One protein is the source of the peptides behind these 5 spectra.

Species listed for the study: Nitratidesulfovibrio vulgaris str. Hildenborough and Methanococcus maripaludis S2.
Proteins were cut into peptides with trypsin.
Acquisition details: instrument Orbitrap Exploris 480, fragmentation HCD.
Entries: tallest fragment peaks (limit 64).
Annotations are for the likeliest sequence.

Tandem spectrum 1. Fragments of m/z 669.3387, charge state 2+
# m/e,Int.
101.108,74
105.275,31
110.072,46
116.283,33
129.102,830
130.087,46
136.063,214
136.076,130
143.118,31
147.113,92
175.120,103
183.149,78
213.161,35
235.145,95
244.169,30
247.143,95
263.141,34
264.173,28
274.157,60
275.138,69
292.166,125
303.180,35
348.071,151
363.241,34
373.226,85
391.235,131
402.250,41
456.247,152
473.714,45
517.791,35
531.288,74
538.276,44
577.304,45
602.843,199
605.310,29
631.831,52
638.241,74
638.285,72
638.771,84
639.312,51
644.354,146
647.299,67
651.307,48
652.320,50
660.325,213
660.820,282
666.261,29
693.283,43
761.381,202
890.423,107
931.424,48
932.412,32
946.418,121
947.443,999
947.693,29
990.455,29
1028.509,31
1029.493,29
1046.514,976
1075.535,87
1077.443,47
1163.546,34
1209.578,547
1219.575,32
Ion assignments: [(101.11, "a1"), (136.08, "Y immonium"), (175.12, "y1"), (235.15, "internal YV-CO"), (263.14, "internal YV"), (264.17, "a2"), (274.16, "b2-H2O"), (275.14, "b2-NH3"), (292.17, "b2"), (363.24, "a3"), (373.23, "b3-H2O"), (391.24, "b3"), (402.25, "y3"), (531.29, "y4"), (577.30, "b5"), (660.33, "y5"), (660.82, "parent-NH3 2+"), (761.38, "y6"), (890.42, "y7"), (947.44, "y8"), (1028.51, "y9-H2O"), (1029.49, "y9-NH3"), (1046.51, "y9"), (1209.58, "y10")]
Suggested sequence: KYVGETEENLR
Probability correct: 0.99

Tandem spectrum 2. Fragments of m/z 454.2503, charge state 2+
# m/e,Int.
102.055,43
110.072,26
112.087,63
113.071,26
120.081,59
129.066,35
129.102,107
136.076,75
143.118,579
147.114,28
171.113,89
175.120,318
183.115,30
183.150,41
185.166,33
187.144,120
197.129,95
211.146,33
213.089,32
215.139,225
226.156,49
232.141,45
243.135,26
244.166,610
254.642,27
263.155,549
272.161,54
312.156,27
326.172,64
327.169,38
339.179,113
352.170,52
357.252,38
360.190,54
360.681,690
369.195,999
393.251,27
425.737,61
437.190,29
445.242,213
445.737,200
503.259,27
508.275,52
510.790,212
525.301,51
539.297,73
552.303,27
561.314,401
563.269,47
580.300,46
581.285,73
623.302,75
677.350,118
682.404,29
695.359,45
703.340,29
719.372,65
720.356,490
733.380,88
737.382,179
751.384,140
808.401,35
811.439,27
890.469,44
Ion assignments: [(110.07, "H immonium"), (112.09, "R-NH3 immonium"), (143.12, "a2"), (171.11, "b2"), (175.12, "y1"), (183.15, "internal IP-CO"), (211.15, "internal IP"), (213.09, "internal PD"), (232.14, "y2"), (254.64, "y4-NH3 2+"), (263.16, "y4 2+"), (312.16, "y5-NH3 2+"), (326.17, "internal IPD"), (352.17, "y3-NH3"), (360.19, "y6-H2O 2+"), (360.68, "y6-NH3 2+"), (425.74, "y7 2+"), (445.24, "parent-H2O 2+"), (445.74, "parent-NH3 2+"), (508.28, "y4-NH3"), (525.30, "y4"), (539.30, "b5"), (563.27, "internal PDRHG"), (623.30, "y5-NH3"), (719.37, "y6-H2O"), (720.36, "y6-NH3"), (733.38, "b7"), (737.38, "y6")]
Suggested sequence: GIPDRHGR
Probability correct: 0.99

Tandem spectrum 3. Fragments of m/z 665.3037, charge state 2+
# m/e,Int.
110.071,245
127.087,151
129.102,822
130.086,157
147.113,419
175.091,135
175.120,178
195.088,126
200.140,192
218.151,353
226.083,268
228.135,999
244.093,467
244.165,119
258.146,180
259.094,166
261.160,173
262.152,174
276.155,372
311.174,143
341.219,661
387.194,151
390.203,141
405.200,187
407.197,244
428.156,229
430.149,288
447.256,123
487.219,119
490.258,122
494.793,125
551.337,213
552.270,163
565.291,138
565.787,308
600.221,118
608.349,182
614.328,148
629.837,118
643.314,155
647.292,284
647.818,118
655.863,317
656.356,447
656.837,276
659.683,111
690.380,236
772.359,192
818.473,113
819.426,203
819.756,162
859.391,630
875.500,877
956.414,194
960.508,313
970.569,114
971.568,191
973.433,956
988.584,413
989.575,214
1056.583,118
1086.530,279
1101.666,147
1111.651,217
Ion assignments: [(110.07, "H immonium"), (175.12, "y1"), (226.08, "b2-H2O"), (244.09, "b2"), (262.15, "y2"), (487.22, "y8 2+"), (490.26, "y4"), (643.31, "y5"), (772.36, "y6"), (859.39, "y7"), (956.41, "y8-NH3"), (973.43, "y8"), (1086.53, "y9")]
Suggested sequence: ENINSEH[Oxidation]VESR
Probability correct: 0.90

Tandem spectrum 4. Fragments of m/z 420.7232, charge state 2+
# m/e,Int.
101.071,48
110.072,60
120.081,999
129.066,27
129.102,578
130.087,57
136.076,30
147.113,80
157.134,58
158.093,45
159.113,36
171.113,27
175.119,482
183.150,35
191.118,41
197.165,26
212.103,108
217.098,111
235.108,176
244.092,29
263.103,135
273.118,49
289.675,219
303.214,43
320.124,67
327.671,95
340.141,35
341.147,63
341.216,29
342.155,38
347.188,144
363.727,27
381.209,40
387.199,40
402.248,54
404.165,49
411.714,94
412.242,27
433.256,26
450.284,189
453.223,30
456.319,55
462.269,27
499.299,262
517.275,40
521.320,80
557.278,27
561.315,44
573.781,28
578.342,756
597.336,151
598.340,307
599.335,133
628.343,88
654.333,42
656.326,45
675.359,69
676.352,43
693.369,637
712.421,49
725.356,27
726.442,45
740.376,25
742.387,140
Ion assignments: [(101.07, "internal GA-CO"), (120.08, "F immonium"), (129.07, "internal GA"), (158.09, "y1-NH3"), (175.12, "y1"), (235.11, "a2"), (244.09, "internal DGA"), (263.10, "b2"), (289.68, "y5 2+"), (303.21, "y2"), (320.12, "b3"), (347.19, "y6 2+"), (411.71, "parent-H2O 2+"), (433.26, "y3-NH3"), (450.28, "y3"), (521.32, "y4"), (561.32, "y5-NH3"), (578.34, "y5"), (675.36, "y6-H2O"), (693.37, "y6")]
Suggested sequence: FDGAFKR
Probability correct: 0.99

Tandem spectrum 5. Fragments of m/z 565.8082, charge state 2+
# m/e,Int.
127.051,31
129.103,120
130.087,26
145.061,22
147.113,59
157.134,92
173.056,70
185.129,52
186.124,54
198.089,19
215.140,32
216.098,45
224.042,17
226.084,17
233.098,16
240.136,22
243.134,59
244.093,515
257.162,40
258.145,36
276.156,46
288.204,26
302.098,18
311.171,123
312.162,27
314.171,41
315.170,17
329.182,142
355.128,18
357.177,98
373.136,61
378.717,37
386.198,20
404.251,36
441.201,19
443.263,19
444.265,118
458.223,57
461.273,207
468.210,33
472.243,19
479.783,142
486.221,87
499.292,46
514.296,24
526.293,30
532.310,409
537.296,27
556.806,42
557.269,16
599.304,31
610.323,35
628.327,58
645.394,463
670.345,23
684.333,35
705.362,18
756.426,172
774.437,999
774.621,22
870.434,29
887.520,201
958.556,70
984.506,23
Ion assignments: [(129.10, "y1-H2O"), (130.09, "y1-NH3"), (145.06, "a2"), (147.11, "y1"), (157.13, "internal AI-CO"), (173.06, "b2"), (185.13, "internal AI"), (186.12, "internal GK"), (215.14, "internal IE-CO"), (216.10, "a3"), (226.08, "b3-H2O"), (243.13, "internal IE"), (244.09, "b3"), (257.16, "internal AGK"), (258.15, "y2-H2O"), (276.16, "y2"), (314.17, "internal AIE"), (329.18, "a4"), (357.18, "b4"), (378.72, "y7-H2O 2+"), (404.25, "y3"), (443.26, "y4-H2O"), (444.27, "y8 2+"), (458.22, "a5"), (461.27, "y4"), (468.21, "b5-H2O"), (479.78, "y9 2+"), (486.22, "b5"), (514.30, "y5-H2O"), (532.31, "y5"), (537.30, "y10 2+"), (556.81, "parent-H2O 2+"), (599.30, "b6"), (645.39, "y6"), (670.35, "b7"), (756.43, "y7-H2O"), (774.44, "y7"), (887.52, "y8"), (958.56, "y9"), (984.51, "b10")]
Suggested sequence: GDAIEIAGKEK
Probability correct: 0.99

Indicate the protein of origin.
CDC48 cell division cycle protein family member (MMP0176, Q6M0U2, Methanococcus maripaludis).

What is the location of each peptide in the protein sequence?
GDAIEIAGKEK (34-44), KYVGETEENLR (250-260), GIPDRHGR (343-350), ENINSEHVESR (730-740), FDGAFKR (742-748).

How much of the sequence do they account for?
48 of its 788 residues (6%).